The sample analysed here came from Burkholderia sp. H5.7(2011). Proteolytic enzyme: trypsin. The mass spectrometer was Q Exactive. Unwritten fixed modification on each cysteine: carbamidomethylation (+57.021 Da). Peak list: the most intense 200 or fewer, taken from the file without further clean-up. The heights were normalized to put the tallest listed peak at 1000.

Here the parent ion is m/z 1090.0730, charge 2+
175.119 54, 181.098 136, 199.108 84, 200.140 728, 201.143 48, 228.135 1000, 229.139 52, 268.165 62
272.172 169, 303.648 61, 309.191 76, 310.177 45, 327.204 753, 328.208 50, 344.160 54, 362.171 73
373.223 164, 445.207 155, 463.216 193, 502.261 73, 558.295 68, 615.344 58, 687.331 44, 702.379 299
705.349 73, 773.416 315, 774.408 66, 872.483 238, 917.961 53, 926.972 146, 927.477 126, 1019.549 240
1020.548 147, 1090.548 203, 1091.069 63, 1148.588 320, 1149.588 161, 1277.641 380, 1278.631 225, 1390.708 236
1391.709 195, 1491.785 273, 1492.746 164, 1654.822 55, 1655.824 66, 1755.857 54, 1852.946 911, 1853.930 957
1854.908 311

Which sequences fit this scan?
NLVPTYTLEEFVASLETPR
Conf.: 0.99

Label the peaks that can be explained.
mz,ion
228.135,b2
1852.946,y16
327.204,b3
200.140,a2
1277.641,y11
1148.588,y10
773.416,y7
702.379,y6
1491.785,y13
1019.549,y9
872.483,y8
1390.708,y12
1391.709,y12 M+1
463.216,int PTYT
272.172,y2
373.223,y3
1149.588,y10 M+1
1020.548,y9 M+1
926.972,y16^2
181.098,int PT-H2O
927.477,y16^2 M+1
199.108,int PT
309.191,b3-H2O
502.261,y4
705.349,int PTYTLE
362.171,int PTY
1655.824,y14 M+1
615.344,y5
1654.822,y14
1755.857,y15
344.160,int PTY-H2O
175.119,y1
917.961,y16-H2O^2
229.139,b2 M+1
328.208,b3 M+1
201.143,a2 M+1
310.177,b3-NH3

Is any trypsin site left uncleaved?
None were missed.

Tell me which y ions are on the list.
y1, y2, y3, y4, y5, y6, y7, y8, y9, y10, y11, y12, y13, y14, y15 and y16.